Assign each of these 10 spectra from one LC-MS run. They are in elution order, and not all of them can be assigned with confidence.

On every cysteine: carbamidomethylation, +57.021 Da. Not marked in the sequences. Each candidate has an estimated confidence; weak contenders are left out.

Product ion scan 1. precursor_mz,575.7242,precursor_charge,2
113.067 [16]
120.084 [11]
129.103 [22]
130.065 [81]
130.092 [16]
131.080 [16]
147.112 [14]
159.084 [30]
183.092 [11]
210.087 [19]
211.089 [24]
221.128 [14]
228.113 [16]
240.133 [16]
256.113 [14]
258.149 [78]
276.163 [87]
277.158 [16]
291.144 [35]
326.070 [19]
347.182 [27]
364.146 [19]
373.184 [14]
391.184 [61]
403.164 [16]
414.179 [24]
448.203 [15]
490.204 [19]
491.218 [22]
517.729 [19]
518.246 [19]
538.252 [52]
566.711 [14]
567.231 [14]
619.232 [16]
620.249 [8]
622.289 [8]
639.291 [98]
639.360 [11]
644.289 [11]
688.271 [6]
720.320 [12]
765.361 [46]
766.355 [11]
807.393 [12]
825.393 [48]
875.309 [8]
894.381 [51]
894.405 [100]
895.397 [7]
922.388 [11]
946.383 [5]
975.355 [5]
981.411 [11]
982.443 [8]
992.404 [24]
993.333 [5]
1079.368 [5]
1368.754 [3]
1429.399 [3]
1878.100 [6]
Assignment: ASS(+79.97)WTFDEK (confidence 0.75); alternatively AS(+79.97)SWTFDEK (confidence 0.25)
The doubt is over which residue is modified.
Fragment ions for the leading candidate: 129.103 [y1-H2O]; 131.080 [a2]; 147.112 [y1]; 258.149 [y2-H2O]; 326.070 [b3]; 391.184 [y3]; 414.179 [b4-H3PO4]; 491.218 [y8-H3PO4^2+]; 538.252 [y4]; 566.711 [parent-H2O^2+]; 639.291 [y5]; 825.393 [y6]; 875.309 [b7]; 894.405 [y7-H3PO4]; 975.355 [y7-NH3]

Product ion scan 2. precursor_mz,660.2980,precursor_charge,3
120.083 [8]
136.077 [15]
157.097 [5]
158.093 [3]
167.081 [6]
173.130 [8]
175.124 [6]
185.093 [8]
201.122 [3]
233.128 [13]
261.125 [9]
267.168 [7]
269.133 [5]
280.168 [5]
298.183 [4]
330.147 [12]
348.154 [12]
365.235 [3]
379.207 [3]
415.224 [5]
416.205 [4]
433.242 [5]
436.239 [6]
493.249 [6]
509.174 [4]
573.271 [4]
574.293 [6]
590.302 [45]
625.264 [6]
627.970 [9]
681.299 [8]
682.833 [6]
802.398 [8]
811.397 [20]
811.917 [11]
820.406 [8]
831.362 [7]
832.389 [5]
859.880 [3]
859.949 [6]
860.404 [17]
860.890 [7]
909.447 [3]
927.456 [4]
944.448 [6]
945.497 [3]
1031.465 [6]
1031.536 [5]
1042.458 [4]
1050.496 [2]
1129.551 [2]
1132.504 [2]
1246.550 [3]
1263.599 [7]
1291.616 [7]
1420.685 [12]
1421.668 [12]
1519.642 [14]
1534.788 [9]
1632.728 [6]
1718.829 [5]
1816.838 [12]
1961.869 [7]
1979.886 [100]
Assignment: YPSLGTGGGFRES(+79.97)PGGGFR (confidence 0.65); alternatively YPSLGT(+79.97)GGGFRESPGGGFR (confidence 0.15); alternatively YPS(+79.97)LGTGGGFRESPGGGFR (confidence 0.10)
The doubt is over which residue is modified.
Fragment ions for the leading candidate: 120.083 [immonium F]; 136.077 [immonium Y]; 158.093 [y1-NH3]; 233.128 [a2]; 261.125 [b2]; 330.147 [b3-H2O]; 348.154 [b3]; 379.207 [y3]; 493.249 [y5]; 573.271 [y6-NH3]; 590.302 [y6]; 859.880 [y17^2+]; 1042.458 [y9]; 1246.550 [y11]; 1291.616 [b13-H3PO4]; 1420.685 [y15-H3PO4]

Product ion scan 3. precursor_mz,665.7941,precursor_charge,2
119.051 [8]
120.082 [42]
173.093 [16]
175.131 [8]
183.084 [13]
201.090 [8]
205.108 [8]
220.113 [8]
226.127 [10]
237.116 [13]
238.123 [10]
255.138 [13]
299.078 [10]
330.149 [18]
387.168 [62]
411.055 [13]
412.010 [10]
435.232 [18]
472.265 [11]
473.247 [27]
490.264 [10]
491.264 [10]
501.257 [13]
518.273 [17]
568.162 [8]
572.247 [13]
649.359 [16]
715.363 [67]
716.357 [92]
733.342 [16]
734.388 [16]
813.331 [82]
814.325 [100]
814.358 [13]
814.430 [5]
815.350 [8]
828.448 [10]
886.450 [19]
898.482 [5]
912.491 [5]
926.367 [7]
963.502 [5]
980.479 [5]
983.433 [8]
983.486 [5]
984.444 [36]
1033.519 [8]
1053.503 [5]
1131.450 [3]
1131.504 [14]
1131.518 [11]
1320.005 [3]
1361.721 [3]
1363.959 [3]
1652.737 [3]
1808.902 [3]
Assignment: none found

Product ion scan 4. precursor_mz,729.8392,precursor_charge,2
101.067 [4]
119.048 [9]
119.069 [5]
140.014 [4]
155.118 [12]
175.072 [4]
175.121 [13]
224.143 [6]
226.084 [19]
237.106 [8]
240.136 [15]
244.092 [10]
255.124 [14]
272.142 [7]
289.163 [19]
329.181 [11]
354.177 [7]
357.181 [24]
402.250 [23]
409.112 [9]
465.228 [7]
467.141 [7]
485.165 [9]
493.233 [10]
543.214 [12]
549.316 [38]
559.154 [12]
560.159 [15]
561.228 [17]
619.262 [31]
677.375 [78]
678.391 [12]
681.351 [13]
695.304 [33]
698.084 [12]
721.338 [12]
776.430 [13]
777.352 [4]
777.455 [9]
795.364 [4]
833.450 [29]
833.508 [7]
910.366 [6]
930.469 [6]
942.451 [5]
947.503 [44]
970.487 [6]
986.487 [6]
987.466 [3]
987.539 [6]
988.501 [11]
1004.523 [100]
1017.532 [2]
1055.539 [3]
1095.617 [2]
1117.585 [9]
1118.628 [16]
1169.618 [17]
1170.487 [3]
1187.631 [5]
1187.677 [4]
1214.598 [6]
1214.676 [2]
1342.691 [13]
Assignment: SSS(+79.97)IGNGVQFLNR (confidence 0.90); alternatively SS(+79.97)SIGNGVQFLNR (confidence 0.05)
The doubt is over which residue is modified.
Fragment ions for the leading candidate: 175.072 [b2]; 175.121 [y1]; 244.092 [b3-H3PO4]; 289.163 [y2]; 357.181 [b4-H3PO4]; 402.250 [y3]; 549.316 [y4]; 677.375 [y5]; 721.338 [parent-NH3^2+]; 776.430 [y6]; 833.450 [y7]; 910.366 [b9]; 930.469 [y8-NH3]; 947.503 [y8]; 1004.523 [y9]

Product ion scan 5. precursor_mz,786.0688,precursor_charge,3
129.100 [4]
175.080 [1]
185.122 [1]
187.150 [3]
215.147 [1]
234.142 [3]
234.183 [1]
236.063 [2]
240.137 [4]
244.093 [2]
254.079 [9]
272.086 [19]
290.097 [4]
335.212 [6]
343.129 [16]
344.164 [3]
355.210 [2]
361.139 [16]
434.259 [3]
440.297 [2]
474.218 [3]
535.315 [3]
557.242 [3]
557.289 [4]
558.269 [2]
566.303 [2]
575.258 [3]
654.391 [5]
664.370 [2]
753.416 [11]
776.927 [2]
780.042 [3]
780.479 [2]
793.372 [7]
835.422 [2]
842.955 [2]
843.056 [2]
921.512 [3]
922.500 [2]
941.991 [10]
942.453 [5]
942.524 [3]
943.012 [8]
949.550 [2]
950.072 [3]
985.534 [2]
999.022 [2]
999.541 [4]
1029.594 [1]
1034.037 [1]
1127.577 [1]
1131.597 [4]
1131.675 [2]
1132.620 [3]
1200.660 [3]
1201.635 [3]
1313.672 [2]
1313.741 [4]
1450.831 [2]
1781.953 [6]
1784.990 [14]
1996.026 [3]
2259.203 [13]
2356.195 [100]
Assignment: DSSAITIEKLS(+79.97)PLKEETVTSK (confidence 0.95)
Fragment ions: 129.100 [y1-H2O]; 234.142 [y2]; 272.086 [b3-H2O]; 290.097 [b3]; 343.129 [b4-H2O]; 361.139 [b4]; 434.259 [y4]; 474.218 [b5]; 535.315 [y5]; 575.258 [b6]; 753.416 [parent-H3PO4^3+]; 941.991 [y16^2+]; 949.550 [y17-H3PO4^2+]; 1034.037 [y18^2+]; 1127.577 [b11-H3PO4]; 1200.660 [y11-H3PO4]; 1313.741 [y12-H3PO4]; 1781.953 [y15]; 1784.990 [y16-H3PO4]; 1996.026 [y17]; 2356.195 [parent]

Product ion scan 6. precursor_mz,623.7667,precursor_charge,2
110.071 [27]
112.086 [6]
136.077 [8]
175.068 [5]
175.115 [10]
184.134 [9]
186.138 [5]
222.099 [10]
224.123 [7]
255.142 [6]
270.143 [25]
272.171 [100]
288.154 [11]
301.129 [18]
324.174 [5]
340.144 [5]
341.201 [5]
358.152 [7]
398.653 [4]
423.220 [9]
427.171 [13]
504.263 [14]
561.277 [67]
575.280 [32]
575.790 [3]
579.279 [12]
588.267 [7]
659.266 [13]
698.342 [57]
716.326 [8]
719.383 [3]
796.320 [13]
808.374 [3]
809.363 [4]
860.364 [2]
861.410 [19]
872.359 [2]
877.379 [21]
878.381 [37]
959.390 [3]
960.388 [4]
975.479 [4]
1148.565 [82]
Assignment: SSLYHGYS(+79.97)PR (confidence 0.99)
Fragment ions: 110.071 [immonium H]; 112.086 [immonium R-NH3]; 136.077 [immonium Y]; 175.068 [b2]; 255.142 [y2-NH3]; 270.143 [b3-H2O]; 272.171 [y2]; 288.154 [b3]; 301.129 [int YH]; 358.152 [int YHG]; 398.653 [y6^2+]; 504.263 [y4-H3PO4]; 561.277 [y5-H3PO4]; 588.267 [b5]; 659.266 [y5]; 698.342 [y6-H3PO4]; 796.320 [y6]; 808.374 [b7]; 861.410 [y7-H3PO4]; 877.379 [b8-H3PO4]; 959.390 [y7]

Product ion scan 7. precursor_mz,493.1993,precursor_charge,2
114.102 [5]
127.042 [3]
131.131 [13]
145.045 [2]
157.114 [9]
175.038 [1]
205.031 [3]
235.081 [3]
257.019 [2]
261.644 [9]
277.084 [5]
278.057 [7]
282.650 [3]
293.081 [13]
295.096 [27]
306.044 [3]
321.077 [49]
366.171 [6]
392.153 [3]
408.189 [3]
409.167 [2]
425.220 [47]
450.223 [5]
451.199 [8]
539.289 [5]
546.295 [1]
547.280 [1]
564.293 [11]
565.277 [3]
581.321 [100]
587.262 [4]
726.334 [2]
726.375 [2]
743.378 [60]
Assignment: unassigned

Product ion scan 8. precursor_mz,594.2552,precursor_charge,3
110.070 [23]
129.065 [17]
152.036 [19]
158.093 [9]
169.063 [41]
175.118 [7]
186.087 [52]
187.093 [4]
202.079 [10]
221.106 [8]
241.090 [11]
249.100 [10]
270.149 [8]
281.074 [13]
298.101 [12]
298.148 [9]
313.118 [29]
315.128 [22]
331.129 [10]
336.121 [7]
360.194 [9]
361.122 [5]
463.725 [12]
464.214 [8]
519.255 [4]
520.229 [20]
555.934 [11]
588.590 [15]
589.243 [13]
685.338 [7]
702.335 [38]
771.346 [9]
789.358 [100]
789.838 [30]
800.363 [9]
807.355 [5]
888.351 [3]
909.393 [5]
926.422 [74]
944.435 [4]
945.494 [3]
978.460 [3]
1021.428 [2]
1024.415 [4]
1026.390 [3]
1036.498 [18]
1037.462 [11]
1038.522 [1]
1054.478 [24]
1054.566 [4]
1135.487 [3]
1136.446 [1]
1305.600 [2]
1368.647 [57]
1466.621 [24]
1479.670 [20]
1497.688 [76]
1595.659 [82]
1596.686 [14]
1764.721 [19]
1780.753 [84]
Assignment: GQESNLQHSLS(+79.97)CNAR (confidence 0.85)
Fragment ions: 110.070 [immonium H]; 158.093 [a2]; 169.063 [b2-NH3]; 175.118 [y1]; 186.087 [b2]; 187.093 [b2 13C]; 298.101 [b3-NH3]; 315.128 [b3]; 360.194 [y3]; 520.229 [y4]; 589.243 [y5-H3PO4]; 702.335 [y6-H3PO4]; 789.358 [y7-H3PO4]; 926.422 [y8-H3PO4]; 1024.415 [y8]; 1054.478 [y9-H3PO4]; 1368.647 [y12-H3PO4]; 1466.621 [y12]; 1497.688 [y13-H3PO4]; 1595.659 [y13]

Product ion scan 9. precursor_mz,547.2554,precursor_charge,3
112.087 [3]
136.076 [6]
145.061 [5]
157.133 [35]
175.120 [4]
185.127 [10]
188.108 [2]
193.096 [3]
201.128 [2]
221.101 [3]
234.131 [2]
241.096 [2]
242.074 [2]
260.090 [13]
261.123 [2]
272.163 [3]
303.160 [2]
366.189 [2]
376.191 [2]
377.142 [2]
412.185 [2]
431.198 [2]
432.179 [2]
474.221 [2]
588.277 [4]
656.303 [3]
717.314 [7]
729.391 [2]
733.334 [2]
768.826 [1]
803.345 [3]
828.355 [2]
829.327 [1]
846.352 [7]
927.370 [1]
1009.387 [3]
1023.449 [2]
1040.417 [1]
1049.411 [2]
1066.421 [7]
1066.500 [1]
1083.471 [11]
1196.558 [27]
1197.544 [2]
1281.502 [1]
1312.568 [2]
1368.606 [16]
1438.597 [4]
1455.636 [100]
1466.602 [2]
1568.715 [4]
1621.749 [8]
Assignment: ALSGDLGYEENCRR (confidence 0.99)
Fragment ions: 112.087 [immonium R-NH3]; 136.076 [immonium Y]; 145.061 [int SG]; 157.133 [a2]; 175.120 [y1]; 185.127 [b2]; 260.090 [int SGD]; 272.163 [b3]; 588.277 [y4-NH3]; 656.303 [y10^2+]; 717.314 [y5-NH3]; 733.334 [b13^2+]; 846.352 [y6-NH3]; 1083.471 [y8]; 1196.558 [y9]; 1368.606 [y11]; 1438.597 [y12-NH3]; 1455.636 [y12]; 1568.715 [y13]

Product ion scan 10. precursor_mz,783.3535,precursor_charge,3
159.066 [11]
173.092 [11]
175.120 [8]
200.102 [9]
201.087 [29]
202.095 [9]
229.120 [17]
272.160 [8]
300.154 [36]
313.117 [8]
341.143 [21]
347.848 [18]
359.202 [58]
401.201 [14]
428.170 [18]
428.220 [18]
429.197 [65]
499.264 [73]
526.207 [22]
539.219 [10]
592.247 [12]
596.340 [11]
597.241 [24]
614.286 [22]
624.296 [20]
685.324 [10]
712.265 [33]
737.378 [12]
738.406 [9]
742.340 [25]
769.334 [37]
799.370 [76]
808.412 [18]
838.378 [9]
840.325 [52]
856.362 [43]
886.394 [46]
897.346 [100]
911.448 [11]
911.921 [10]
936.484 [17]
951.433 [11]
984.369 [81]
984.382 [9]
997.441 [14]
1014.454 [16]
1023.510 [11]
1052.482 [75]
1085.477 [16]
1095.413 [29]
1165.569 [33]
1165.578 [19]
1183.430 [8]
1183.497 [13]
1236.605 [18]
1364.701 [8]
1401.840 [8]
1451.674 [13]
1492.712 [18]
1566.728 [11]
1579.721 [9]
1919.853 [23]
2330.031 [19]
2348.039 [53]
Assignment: AEVEPDQSPVIAQSGGADAS(+79.97)PSR (confidence 0.98)
Fragment ions: 173.092 [a2]; 175.120 [y1]; 200.102 [int AQ]; 201.087 [b2]; 229.120 [int EV]; 272.160 [a3]; 300.154 [b3]; 341.143 [int PDQ]; 359.202 [y3]; 401.201 [a4]; 428.220 [y4-H3PO4]; 429.197 [b4]; 499.264 [y5-H3PO4]; 526.207 [y4]; 592.247 [y12^2+]; 596.340 [int PVIAQS]; 597.241 [y5]; 614.286 [y6-H3PO4]; 624.296 [int PDQSPV]; 685.324 [y7-H3PO4]; 712.265 [y6]; 742.340 [y8-H3PO4]; 769.334 [b7]; 799.370 [y9-H3PO4]; 840.325 [y8]; 856.362 [b8]; 886.394 [y10-H3PO4]; 897.346 [y9]; 911.448 [y19-H3PO4^2+]; 951.433 [y19-H2O^2+]; 984.382 [y10]; 1014.454 [y11-H3PO4]; 1052.482 [b10]; 1085.477 [y12-H3PO4]; 1095.413 [y11-NH3]; 1165.578 [b11]; 1183.497 [y12]; 1236.605 [b12]; 1451.674 [b14]; 1579.721 [y16]; 1919.853 [y19]; 2348.039 [parent]

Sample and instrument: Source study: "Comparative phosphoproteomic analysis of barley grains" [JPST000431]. Conditions of this sample: organism: Hordeum vulgare; material: seed embryo; extract: phosphopeptide enrichment (HAMMOC). Digestion was done with trypsin. Instrument of acquisition: TripleTOF 5600.